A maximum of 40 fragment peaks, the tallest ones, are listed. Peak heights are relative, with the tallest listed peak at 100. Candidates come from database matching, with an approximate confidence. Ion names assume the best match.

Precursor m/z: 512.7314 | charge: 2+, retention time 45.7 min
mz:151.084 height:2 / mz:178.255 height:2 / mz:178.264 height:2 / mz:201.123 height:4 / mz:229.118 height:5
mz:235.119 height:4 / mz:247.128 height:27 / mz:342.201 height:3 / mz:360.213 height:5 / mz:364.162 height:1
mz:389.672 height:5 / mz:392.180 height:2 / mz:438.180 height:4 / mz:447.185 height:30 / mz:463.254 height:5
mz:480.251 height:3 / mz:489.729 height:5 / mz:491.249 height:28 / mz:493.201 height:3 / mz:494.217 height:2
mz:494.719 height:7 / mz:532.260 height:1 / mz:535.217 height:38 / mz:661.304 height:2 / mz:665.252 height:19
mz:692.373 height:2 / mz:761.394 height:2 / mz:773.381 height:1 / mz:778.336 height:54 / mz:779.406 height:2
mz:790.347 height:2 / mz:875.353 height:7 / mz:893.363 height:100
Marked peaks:
247.128: y(2) +DL
360.213: y(3) +L
532.260: y(5) +GD
661.304: y(6) +E
790.347: y(7) +E
235.119: b(2) +HP
364.162: b(3) +E
493.201: b(4) +E
665.252: b(6) +GD
778.336: b(7) +L
389.672: b(7)²⁺
893.363: b(8) +D
447.185: b(8)²⁺
229.118: y(2)-H2O
342.201: y(3)-H2O
875.353: b(8)-H2O
438.180: b(8)-H2O²⁺
Candidate sequences:
- HPEEGDLDL, 0.99
PTMs: none | Chemical formula: C43H65N11O18 | Precursor mass error: -2.6 ppm

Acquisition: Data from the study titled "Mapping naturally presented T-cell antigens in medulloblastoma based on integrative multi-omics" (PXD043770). Material from Homo sapiens was analysed. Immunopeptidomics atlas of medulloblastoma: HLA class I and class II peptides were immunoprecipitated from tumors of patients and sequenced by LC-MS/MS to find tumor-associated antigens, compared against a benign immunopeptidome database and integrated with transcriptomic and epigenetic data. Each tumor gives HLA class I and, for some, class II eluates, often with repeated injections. Sample details: material: brain tumor tissue; clinical group: medulloblastoma; extract: HLA class I immunoprecipitation (W6/32). Take into account that no protease digestion was applied to these peptides. Mass spectrometer Orbitrap Fusion Lumos, fragmentation CID.